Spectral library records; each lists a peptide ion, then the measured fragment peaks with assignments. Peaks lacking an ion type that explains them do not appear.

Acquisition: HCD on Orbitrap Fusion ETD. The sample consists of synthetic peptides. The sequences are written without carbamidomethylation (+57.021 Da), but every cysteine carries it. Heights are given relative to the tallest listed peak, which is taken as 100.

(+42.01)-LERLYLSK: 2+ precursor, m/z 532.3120
-----
101.107 <2> immonium K
128.107 <5> a_1
129.102 <100> y_1-H2O
130.087 <9> y_1-NH3
136.076 <10> immonium Y
147.113 <17> y_1
156.102 <2> b_1
216.134 <10> y_2-H2O
234.145 <29> y_2
347.229 <6> y_3
390.242 <4> y_6^2
441.246 <3> b_3
459.261 <1> b_7^2
510.291 <3> y_4
523.309 <13> parent-H2O^2
537.304 <2> b_4-NH3
554.331 <8> b_4
623.372 <1> y_5
689.394 <2> a_5
717.394 <21> b_5
762.444 <1> y_6-NH3
802.482 <11> a_6
830.477 <34> b_6
889.519 <4> a_7
890.509 <2> y_7-H2O
899.503 <4> b_7-H2O
917.514 <19> b_7
-----
Reliability: highly likely, 85%

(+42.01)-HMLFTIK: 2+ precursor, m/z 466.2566
-----
110.071 <21> immonium H
120.081 <7> immonium F
129.102 <23> y_1-H2O
130.086 <20> y_1-NH3
147.113 <33> y_1
152.082 <71> a_1
180.077 <100> b_1
217.135 <5> internal-ML-CO
245.131 <6> internal-ML
249.124 <3> internal-FT
260.196 <13> y_2
261.159 <4> internal-LF
311.117 <36> b_2
343.232 <2> y_3-H2O
344.197 <5> internal-LFT-H2O
361.244 <11> y_3
362.207 <5> internal-LFT
392.200 <5> internal-MLF
396.205 <1> a_3
424.201 <25> b_3
457.251 <11> parent-H2O^2
490.307 <2> y_4-H2O
493.248 <10> internal-MLFT
508.312 <12> y_4
543.274 <4> a_4
571.271 <15> b_4
603.387 <1> y_5-H2O
621.397 <21> y_5
654.306 <27> b_5-H2O
672.316 <7> b_5
734.423 <5> y_6-H2O
752.437 <65> y_6
767.384 <1> b_6-H2O
-----
Reliability: highly likely, 85%

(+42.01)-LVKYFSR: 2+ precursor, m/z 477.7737
-----
120.080 <10> immonium F
128.106 <10> a_1
136.075 <3> immonium Y
156.101 <3> b_1
158.092 <2> y_1-NH3
175.119 <16> y_1
228.171 <16> internal-VK
255.170 <3> b_2
262.150 <3> y_2
342.178 <11> y_5-NH3^2
350.692 <36> y_5^2
400.227 <26> y_6^2
409.220 <20> y_3
546.328 <3> b_4
572.282 <100> y_4
683.356 <2> y_5-NH3
700.376 <68> y_5
799.448 <22> y_6
-----
Reliability: highly likely, 85%

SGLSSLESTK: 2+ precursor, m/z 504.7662
-----
102.055 <4> immonium E
129.102 <60> y_1-H2O
130.086 <21> y_1-NH3
145.060 <7> b_2
147.113 <36> y_1
240.134 <6> b_3-H2O
248.160 <5> y_2
258.145 <17> b_3
335.192 <14> y_3
464.233 <7> y_4
495.762 <20> parent-H2O^2
496.246 <20> parent-NH3^2
577.318 <20> y_5
664.351 <32> y_6
751.383 <100> y_7
864.464 <7> y_8
-----
Reliability: almost certain, 99%